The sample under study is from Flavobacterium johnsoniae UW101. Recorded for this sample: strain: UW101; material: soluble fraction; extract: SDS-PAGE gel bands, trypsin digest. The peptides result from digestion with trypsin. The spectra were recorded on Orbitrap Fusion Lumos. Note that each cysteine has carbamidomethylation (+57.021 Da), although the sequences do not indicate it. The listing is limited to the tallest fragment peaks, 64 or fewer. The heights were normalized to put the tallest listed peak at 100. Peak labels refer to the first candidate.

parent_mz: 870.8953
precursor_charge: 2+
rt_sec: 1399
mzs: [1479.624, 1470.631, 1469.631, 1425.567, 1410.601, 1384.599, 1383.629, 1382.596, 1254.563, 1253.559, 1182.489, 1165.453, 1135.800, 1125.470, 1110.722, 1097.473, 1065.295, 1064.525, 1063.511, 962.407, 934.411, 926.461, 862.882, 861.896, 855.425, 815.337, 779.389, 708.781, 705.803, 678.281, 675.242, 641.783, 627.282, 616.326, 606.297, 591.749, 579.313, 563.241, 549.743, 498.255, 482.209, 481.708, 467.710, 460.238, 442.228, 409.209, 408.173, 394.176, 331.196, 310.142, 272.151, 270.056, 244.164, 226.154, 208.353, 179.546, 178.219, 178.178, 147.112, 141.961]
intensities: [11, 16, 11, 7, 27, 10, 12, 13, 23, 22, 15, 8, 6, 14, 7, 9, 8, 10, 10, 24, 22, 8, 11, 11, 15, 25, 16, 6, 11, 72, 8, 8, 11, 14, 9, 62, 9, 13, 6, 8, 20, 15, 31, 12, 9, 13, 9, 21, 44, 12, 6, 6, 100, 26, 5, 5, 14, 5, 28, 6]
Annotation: {"y1": 147.112, "y2": 244.164, "y3": 331.196, "y4": 460.238, "y6": 616.326, "y7": 779.389, "y8": 926.461, "y9": 1063.511, "b5": 678.281, "b6": 815.337, "b7": 962.407, "b7++": 481.708, "b8": 1125.470, "b8++": 563.241, "b9": 1182.489, "b9++": 591.749, "b11": 1410.601, "b11++": 705.803, "y2-H2O": 226.154, "y4-H2O": 442.228, "b12-H2O": 1479.624, "a7": 934.411, "a8": 1097.473, "p-H2O++": 861.896}
Best hit: YNREDHFYGVESPK
Estimated confidence: 99%
Modifications: none
Molecular formula: C78H109N21O25
Precursor mass error: -8.2 ppm
Share of listed intensity explained: 60%
Bond coverage: 9 of 13
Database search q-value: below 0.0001
From protein: UDP-N-acetylglucosamine 1-carboxyvinyltransferase (murA, A5FNP8)
Protein's organism: Flavobacterium johnsoniae
Measured neutral mass: 1739.776 Da